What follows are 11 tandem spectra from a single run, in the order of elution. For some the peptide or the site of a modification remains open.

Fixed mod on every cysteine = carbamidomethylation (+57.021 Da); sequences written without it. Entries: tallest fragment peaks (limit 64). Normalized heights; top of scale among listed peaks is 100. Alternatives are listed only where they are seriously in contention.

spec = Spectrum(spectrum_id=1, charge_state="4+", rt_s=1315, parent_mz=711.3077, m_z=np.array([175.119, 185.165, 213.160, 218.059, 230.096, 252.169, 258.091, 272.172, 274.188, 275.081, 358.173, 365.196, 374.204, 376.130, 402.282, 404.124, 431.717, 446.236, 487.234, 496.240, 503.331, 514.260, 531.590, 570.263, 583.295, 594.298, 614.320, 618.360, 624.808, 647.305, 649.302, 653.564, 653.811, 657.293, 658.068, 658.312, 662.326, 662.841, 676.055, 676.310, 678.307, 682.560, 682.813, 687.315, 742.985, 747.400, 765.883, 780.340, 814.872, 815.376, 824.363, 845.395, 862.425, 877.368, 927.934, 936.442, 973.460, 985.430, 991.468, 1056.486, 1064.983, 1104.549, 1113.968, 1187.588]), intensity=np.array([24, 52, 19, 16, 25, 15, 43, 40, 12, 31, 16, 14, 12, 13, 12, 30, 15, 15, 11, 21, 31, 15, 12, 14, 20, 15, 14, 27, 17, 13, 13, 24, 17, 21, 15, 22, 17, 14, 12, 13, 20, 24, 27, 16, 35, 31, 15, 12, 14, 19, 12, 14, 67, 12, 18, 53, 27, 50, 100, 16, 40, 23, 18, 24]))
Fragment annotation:
y1	175.119
y2	272.172
y4	446.236
y5	583.295
y12^2+	624.808
y15^2+	814.872
y18^2+	985.430
y18^3+	657.293
y20^2+	1113.968
y20^3+	742.985
b2	213.160
b5	487.234
y15-H3PO4^2+	765.883
y18-H3PO4^2+	936.442
y20-H3PO4^2+	1064.983
a2	185.165
CGG internal	275.081
CGGE internal	404.124
y15^2+ iso1	815.376
Peptide call: VLCGGEPCPEN[Deamidated]GRS[Phospho]PGSVSTHHSSPR (prob. 0.90)
Formula: C111H177N38O44PS2
Calculated monoisotopic mass: 2841.1960 Da
Explained intensity: 36%
Stretches of unproven order: V1-L2, C3-G5, P7-C8, P9-N11, G12-S14, P15-H21

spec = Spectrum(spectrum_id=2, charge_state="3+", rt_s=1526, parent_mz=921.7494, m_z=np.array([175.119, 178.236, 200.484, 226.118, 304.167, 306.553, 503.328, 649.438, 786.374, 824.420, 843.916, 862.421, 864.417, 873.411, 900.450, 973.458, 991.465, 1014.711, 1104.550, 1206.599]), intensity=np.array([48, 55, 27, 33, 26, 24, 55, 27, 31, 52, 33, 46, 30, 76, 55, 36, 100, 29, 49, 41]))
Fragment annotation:
y1	175.119
y2	304.167
y15^2+	991.465
b3	226.118
b13	1206.599
Peptide call: GPAQPGSADAEKPFY[Phospho]VNVEFHHER picked at isotope +1 (prob. 0.50); else GPAQ[Deamidated]PGSADAEKPFY[Phospho]VNVEFHHER (prob. 0.05)

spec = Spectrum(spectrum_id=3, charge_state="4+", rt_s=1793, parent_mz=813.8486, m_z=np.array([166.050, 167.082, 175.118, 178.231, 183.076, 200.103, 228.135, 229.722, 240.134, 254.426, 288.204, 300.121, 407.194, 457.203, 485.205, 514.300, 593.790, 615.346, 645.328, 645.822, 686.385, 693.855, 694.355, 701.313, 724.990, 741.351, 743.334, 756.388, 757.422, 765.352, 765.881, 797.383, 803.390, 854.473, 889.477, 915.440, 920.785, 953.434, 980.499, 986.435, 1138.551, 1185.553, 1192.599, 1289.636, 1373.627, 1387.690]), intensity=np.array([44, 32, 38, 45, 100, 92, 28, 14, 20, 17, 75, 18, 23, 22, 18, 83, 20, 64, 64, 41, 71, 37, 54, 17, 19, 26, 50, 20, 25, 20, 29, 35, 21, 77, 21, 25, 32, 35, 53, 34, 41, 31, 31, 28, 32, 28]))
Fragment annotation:
y1	175.118
y2	288.204
y4	514.300
y5	615.346
y6	686.385
y7	757.422
y8	854.473
b2	200.103
y12-H3PO4	1192.599
y13-H3PO4^2+	645.328
y14-H3PO4^2+	693.855
b2-NH3	183.076
PAA internal	240.134
PSD internal	300.121
PPPD internal	407.194
y14-H3PO4^2+ iso1	694.355
Peptide call: AQPSDNAPEKGNKS[Phospho]PS[Phospho]PPPDGS[Phospho]PAATPEIR (prob. 0.70); else AQPS[Phospho]DNAPEKGNKS[Phospho]PSPPPDGS[Phospho]PAATPEIR (prob. 0.10); else AQPS[Phospho]DNAPEKGNKSPS[Phospho]PPPDGS[Phospho]PAATPEIR (prob. 0.10)

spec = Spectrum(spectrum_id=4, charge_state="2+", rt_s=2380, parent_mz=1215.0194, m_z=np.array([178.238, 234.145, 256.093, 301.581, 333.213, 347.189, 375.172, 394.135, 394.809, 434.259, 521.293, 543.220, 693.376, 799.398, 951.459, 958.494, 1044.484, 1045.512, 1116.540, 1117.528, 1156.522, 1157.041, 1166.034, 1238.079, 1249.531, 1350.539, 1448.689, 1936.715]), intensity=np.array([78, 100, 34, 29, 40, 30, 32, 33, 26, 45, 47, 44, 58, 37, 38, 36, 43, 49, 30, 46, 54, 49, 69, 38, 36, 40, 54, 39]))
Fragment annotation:
y2	234.145
y3	333.213
y4	434.259
y5	521.293
y7	693.376
y9	958.494
y14	1448.689
Peptide call: S[Phospho]SSADFGTFSTSQSHQTASTVSK picked at isotope +1 (prob. 0.30); else SS[Phospho]SADFGTFSTSQSHQTASTVSK picked at isotope +1 (prob. 0.30); else SSS[Phospho]ADFGTFSTSQSHQTASTVSK picked at isotope +1 (prob. 0.25)

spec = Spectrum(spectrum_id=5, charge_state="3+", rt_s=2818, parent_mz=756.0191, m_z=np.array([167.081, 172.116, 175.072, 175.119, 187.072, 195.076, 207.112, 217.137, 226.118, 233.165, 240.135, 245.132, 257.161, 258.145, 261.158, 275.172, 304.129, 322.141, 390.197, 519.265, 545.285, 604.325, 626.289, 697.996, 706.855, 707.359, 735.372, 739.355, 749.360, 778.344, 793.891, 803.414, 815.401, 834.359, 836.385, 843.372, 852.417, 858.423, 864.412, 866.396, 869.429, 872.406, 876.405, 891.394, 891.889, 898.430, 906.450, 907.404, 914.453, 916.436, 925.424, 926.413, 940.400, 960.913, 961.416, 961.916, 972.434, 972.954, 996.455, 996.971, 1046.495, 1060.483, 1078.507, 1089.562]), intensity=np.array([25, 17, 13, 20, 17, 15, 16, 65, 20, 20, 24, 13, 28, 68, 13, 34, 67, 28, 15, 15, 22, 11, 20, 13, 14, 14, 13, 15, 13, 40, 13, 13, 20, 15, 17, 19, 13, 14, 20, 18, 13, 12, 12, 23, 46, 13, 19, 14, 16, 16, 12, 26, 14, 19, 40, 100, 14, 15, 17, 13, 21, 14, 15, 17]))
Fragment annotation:
y2	275.172
y3	390.197
y5	604.325
y6	735.372
y7	864.412
y9	1089.562
y9^2+	545.285
b2	175.072
b3	322.141
y2-H2O	257.161
y2-NH3	258.145
y15-NH3^2+	907.404
b3-H2O	304.129
b8-H2O	876.405
b10-H3PO4	1078.507
Peptide call: SSFLEDKSTT[Phospho]PKEMTLDQK picked at isotope +1 (prob. 0.50); else SSFLEDKS[Phospho]TTPKEMTLDQK picked at isotope +1 (prob. 0.25); else SSFLEDKST[Phospho]TPKEMTLDQK picked at isotope +1 (prob. 0.20)

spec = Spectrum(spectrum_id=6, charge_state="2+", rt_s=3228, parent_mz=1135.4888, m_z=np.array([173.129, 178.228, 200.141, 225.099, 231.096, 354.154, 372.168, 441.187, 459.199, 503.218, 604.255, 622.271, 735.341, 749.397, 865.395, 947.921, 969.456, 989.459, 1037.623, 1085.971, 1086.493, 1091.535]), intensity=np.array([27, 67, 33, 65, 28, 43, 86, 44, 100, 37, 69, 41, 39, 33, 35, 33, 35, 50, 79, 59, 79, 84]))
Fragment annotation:
y7	749.397
b3	372.168
b4	459.199
b5	622.271
b6	735.341
b3-H2O	354.154
b4-H2O	441.187
b5-H2O	604.255
precursor-H3PO4^2+	1085.971
AK internal	200.141
SH internal	225.099
TE internal	231.096
Peptide call: FSHSYLS[Phospho]DSDTEAKLTETSA picked at isotope +1 (prob. 0.55); else FSHSYLSDS[Phospho]DTEAKLTETSA picked at isotope +1 (prob. 0.15); else FSHSYLSDSDT[Phospho]EAKLTETSA picked at isotope +1 (prob. 0.15)

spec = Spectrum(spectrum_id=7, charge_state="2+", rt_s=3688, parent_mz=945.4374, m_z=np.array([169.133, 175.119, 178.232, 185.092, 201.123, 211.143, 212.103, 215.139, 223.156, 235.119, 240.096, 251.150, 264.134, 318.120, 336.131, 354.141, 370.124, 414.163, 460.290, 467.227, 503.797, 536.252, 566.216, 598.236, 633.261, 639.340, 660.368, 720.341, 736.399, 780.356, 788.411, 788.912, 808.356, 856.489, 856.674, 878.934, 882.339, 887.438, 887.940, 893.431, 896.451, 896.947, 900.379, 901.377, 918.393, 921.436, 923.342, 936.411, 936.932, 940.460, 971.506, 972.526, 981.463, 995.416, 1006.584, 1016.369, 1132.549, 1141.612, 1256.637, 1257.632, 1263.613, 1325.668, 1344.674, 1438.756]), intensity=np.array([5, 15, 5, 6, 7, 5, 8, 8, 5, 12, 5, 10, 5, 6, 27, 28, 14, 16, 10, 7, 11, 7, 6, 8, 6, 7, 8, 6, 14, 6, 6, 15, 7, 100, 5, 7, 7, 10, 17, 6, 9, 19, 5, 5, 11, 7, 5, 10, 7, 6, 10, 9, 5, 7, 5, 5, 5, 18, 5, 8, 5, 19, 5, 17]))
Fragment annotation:
y1	175.119
y4	460.290
y6	660.368
y8	856.489
y9	971.506
y11	1141.612
y12	1256.637
b3	354.141
b4	467.227
b10^2+	566.216
y13-H3PO4	1325.668
y14-H3PO4	1438.756
y15-H3PO4^2+	788.411
b3-H2O	336.131
b5-H3PO4	536.252
b9-H3PO4	936.411
b9-H2O	1016.369
b11-H3PO4	1132.549
precursor-H3PO4^2+	896.451
precursor-NH3^2+	936.932
HL-CO internal	223.156
HL internal	251.150
precursor-H3PO4^2+ iso1	896.947
Peptide call: ESHLS[Phospho]N[Deamidated]GLDPVAETAIR (prob. 0.90)
Formula: C76H125N22O32P
Calculated monoisotopic mass: 1888.8568 Da
Explained intensity: 53%
Stretches of unproven order: E1-H3, G7-L8, A12-E13, T14-I16

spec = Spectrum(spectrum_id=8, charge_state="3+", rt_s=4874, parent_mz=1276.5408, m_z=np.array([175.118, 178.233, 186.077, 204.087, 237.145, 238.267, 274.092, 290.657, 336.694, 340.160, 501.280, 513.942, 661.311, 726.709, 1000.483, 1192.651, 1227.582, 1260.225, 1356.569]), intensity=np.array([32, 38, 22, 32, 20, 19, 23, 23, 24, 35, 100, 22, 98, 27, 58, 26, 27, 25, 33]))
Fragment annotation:
y1	175.118
y4	501.280
y5	661.311
y8	1000.483
PNQ internal	340.160
Peptide call: GAEQDNPNQYSWGENYAASSGLMSTS[Phospho]PELCPTQR picked at isotope +2 (prob. 0.45); else GAEQDNPNQYSWGENYAASSGLMS[Phospho]TSPELCPTQR picked at isotope +2 (prob. 0.10)

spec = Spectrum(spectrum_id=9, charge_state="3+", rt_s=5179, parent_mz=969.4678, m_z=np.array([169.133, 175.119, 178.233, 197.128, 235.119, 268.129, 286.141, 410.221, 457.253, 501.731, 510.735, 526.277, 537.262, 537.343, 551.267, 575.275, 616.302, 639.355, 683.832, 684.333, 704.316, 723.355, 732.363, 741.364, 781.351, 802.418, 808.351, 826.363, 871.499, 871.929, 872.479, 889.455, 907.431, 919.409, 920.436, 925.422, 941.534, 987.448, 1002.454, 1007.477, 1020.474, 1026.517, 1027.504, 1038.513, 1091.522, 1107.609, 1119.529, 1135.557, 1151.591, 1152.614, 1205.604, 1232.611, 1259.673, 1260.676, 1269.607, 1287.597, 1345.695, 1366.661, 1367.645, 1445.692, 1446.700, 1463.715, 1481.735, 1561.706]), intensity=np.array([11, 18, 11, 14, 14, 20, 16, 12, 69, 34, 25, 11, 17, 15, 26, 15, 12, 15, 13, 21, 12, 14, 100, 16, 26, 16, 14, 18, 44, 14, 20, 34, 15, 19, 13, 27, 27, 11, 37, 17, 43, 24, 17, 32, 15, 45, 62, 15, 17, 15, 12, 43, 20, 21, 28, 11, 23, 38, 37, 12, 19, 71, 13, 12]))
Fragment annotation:
y1	175.119
y4	457.253
y8	987.448
y13	1561.706
y13^2+	781.351
b6	575.275
b7	704.316
b9	919.409
b10	1020.474
b11	1119.529
b12	1232.611
b13	1345.695
b25^2+	1366.661
y5-H3PO4	526.277
y6-H3PO4	639.355
y7-H3PO4	802.418
y8-H3PO4	889.455
y9-H3PO4	1026.517
y11-H3PO4	1269.607
y12-H3PO4^2+	683.832
y13-H3PO4	1463.715
y13-H3PO4^2+	732.363
b10-H2O	1002.454
y12-H3PO4^2+ iso1	684.333
Peptide call: PPPPGEESQTVILPPGWHSYLS[Phospho]PQGR (prob. 0.99)
Formula: C129H193N34O41P
Calculated monoisotopic mass: 2905.3800 Da
Explained intensity: 50%
Peptide ends: one end was not made by the enzyme
Stretches of unproven order: P1-E6, S8-Q9, P14-H18, S19-S22, P23-G25

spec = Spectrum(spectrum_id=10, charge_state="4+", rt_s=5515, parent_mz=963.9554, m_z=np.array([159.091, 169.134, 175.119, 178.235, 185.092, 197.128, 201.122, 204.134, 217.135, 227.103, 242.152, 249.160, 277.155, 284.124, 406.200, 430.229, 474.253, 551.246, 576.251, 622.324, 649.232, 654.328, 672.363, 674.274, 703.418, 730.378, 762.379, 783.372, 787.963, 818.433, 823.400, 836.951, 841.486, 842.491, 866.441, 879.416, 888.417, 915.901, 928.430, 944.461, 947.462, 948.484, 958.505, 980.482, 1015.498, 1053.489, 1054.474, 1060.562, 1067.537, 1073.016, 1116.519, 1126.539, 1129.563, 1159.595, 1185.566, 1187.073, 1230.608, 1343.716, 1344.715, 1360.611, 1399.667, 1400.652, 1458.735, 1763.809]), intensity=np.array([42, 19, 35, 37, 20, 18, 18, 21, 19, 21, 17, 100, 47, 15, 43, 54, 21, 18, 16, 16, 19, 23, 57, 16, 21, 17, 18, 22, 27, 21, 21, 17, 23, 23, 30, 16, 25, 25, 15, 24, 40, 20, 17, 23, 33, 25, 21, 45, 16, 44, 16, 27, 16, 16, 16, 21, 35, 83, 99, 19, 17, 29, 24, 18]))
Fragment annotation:
y1	175.119
y6	703.418
y7	818.433
y8	947.462
y8^2+	474.253
y9	1060.562
y12	1343.716
y12^2+	672.363
y13	1458.735
y15^2+	836.951
b2	277.155
b3	406.200
b10	1230.608
b9-NH3	1116.519
a2	249.160
W immonium	159.091
y12 iso1	1344.715
Peptide call: YLELPPRPS[Phospho]PESSESDWETLDPSVLEDASLKER picked at isotope +1 (prob. 0.70); else YLELPPRPSPES[Phospho]SESDWETLDPSVLEDASLKER picked at isotope +1 (prob. 0.05); else YLELPPRPSPESS[Phospho]ESDWETLDPSVLEDASLKER picked at isotope +1 (prob. 0.05); else YLELPPRPSPESSES[Phospho]DWETLDPSVLEDASLKER picked at isotope +1 (prob. 0.05)

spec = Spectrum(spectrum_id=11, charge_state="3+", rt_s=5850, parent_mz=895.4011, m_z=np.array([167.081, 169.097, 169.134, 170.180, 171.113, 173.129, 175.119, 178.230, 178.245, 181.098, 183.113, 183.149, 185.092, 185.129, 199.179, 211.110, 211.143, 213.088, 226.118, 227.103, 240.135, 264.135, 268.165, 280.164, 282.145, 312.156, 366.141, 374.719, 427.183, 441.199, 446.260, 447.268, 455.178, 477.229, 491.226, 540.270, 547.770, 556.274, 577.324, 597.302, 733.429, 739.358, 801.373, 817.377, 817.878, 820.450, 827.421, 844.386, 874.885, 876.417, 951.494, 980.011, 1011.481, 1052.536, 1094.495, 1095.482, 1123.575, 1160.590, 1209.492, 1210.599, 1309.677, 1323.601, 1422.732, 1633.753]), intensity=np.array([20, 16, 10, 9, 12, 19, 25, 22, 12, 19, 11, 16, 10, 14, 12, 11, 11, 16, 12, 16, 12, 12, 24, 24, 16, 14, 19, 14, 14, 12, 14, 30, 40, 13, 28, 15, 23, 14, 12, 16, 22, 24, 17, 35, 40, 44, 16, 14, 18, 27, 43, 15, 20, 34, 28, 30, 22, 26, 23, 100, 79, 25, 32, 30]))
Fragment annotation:
y1	175.119
y6	739.358
y7	876.417
y9	1094.495
y14	1633.753
y14^2+	817.377
y15^2+	874.885
b2-H3PO4	183.113
b3-H3PO4	280.164
y14^2+ iso1	817.878
Peptide call: S[Phospho]LPSLEDIDPDVLDSMHSLGCFR picked at isotope +1 (prob. 0.80); else SLPS[Phospho]LEDIDPDVLDSMHSLGCFR picked at isotope +1 (prob. 0.10)

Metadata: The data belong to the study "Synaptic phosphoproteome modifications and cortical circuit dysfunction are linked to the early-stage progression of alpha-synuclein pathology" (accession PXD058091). Source organism: Mus musculus. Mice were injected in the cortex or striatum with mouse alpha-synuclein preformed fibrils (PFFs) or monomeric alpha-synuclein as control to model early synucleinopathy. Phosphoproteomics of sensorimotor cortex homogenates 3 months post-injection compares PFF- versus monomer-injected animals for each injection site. Sample details: strain: C57; material: sensorimotor cortex homogenate; treatment: alpha-synuclein preformed fibrils; time: 3 months post-injection; extract: phosphopeptide enrichment (PolyMAC). Proteolysis was carried out with trypsin. MS/MS on Orbitrap Fusion Lumos, fragmentation by HCD.